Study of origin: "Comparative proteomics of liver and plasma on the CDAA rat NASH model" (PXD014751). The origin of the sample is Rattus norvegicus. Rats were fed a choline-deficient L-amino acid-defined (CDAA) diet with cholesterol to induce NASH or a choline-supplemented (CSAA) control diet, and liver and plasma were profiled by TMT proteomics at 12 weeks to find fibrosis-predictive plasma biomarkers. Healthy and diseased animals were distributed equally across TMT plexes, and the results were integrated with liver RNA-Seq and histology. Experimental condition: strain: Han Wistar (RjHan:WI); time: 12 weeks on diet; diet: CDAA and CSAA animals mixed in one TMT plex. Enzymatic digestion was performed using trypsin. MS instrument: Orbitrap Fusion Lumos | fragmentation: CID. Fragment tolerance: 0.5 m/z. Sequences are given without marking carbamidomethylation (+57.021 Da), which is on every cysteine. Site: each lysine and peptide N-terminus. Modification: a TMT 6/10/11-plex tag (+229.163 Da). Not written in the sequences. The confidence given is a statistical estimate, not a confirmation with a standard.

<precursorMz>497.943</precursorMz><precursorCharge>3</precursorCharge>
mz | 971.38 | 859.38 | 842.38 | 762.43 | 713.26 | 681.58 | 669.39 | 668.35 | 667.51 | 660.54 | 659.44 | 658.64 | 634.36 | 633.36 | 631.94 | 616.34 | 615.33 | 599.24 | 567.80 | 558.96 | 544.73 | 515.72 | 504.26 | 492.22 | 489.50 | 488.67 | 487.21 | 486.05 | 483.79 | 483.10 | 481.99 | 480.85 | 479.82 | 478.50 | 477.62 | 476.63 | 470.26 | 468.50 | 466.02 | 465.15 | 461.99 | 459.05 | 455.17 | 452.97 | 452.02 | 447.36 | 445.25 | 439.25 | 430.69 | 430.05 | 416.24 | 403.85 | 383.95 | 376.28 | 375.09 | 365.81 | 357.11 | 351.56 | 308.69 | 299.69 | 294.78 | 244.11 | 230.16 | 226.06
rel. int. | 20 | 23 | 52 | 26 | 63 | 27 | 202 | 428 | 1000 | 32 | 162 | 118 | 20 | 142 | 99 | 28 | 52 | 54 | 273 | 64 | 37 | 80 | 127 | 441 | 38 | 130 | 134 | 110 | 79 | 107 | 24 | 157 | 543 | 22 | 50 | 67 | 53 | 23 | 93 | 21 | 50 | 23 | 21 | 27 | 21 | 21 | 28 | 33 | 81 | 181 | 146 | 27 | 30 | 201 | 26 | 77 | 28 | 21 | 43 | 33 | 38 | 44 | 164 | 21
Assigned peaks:
376.28 y1
504.26 y2
633.36 y3
762.43 y4
487.21 b2
365.81 b4++
859.38 b5
558.96 b7++
615.33 y3-H2O
470.26 b2-NH3
492.22 p-H2O+++
634.36 y3 13C
Hits:
1. TRENEEQK [high, 99%]
Elemental formula: C56[13C]8H108N16[15N]2O22 | Theoretical neutral mass: 1490.8095 Da | Matched intensity: 21% | From protein: Glutamate dehydrogenase 1, mitochondrial (Glud1, P10860) | Organism: Rattus norvegicus | Neutral mass: 1490.807 Da